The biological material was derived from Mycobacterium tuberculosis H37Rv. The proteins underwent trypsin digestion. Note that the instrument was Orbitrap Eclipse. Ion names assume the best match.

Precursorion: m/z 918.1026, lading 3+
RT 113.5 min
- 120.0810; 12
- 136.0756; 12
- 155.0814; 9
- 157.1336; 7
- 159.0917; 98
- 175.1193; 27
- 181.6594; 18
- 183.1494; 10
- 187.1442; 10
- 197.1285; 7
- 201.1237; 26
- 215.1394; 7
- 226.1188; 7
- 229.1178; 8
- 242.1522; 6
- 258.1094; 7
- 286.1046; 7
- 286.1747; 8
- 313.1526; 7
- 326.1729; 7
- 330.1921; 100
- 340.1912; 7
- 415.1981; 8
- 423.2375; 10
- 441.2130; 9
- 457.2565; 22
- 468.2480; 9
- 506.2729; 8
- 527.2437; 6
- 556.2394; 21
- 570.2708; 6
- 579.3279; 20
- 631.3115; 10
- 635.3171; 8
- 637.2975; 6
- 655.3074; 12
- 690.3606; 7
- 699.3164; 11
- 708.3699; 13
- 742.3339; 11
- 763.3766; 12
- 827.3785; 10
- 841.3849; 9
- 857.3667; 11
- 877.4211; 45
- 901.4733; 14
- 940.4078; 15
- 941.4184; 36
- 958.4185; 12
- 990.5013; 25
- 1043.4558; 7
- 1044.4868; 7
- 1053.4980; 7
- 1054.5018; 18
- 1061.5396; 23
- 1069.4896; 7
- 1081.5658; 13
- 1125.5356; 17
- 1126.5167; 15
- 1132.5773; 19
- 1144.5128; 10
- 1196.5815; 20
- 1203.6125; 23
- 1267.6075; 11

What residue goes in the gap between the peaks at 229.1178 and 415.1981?
They sit 186.0803 apart, and that matches tryptophan (W) (residue mass 186.0793).

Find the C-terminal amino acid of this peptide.
It is arginine (R).

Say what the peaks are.
y1 +R 175.12 | y3 +FT 423.24 | y4 +M(+15.99) 570.27 | y5 +E 699.32 | y6 +Q 827.38 | y7 +N 941.42 | y8 +I 1054.50 | y9 +A 1125.54 | y10 +A 1196.58 | y11 +A 1267.61 | b2 +DI 229.12 | b3 +W 415.20 | b9 1069.49 | y4-CH4SO 506.27 | y5-CH4SO 635.32 | y6-CH4SO 763.38 | y7-CH4SO 877.42 | y8-CH4SO 990.50 | y9-CH4SO 1061.54 | y10-CH4SO 1132.58 | y11-CH4SO 1203.61 | a2 201.12 | TIA internal 286.17 | PSQ internal 313.15 | PSQQ internal 441.21 | PSQQD internal 556.24 | PSQQDV internal 655.31 | imm F 120.08 | imm W 159.09

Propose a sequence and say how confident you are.
DIWPSQQDVSDTIAAAINQEM(+15.99)FTR (confident)

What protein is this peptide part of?
Aconitate hydratase A (acn, O53166), residues 630 to 653.

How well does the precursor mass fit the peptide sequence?
Error in ppm: +1.8 (calculated m/z 918.1009).